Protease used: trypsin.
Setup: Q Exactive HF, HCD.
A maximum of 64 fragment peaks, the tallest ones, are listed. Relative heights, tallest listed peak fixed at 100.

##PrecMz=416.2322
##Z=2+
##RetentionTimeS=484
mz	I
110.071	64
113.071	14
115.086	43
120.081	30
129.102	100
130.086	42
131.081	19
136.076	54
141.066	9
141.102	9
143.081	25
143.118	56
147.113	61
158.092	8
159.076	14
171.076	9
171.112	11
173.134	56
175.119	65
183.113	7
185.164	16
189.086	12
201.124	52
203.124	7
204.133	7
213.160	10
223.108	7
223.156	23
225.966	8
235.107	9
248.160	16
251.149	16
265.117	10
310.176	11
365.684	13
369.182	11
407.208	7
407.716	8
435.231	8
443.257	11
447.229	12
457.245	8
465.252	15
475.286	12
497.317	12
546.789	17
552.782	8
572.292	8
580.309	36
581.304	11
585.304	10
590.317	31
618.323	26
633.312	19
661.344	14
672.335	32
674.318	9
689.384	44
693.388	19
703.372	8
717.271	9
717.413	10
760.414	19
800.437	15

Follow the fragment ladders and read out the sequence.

Precursor m/z 416.2322, charge 2+, neutral mass 830.450 Da.

For the y series, read from the C-terminus and start from water plus a proton (19.018):
y1 147.113: +128.095 = K
y2 248.160: +101.047 = T
y4 475.286: +227.126 = maybe A + R, or L/I + N, or Q + V; order not shown
y5 590.317: +115.031 = D
y6 689.384: +99.067 = V
y7 760.414: +71.030 = A
Last y ion to MH+: 71.04 = A

The steps fix AAVD<227.126>TK, where a mass stands for residues that they leave open.

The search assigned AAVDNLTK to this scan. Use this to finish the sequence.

NL weighs 227.127, for the gap of 227.126.
Total: 830.450 Da calculated, 830.450 Da from the precursor.

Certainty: 0.99
Peak labels:
| m/z | ion |
|---|---|
| 147.113 | y1 |
| 248.160 | y2 |
| 475.286 | y4 |
| 590.317 | y5 |
| 689.384 | y6 |
| 760.414 | y7 |
| 143.081 | b2 |
| 129.102 | y1-H2O |
| 130.086 | y1-NH3 |
| 115.086 | a2 |
| 407.716 | parent-NH3(2+) |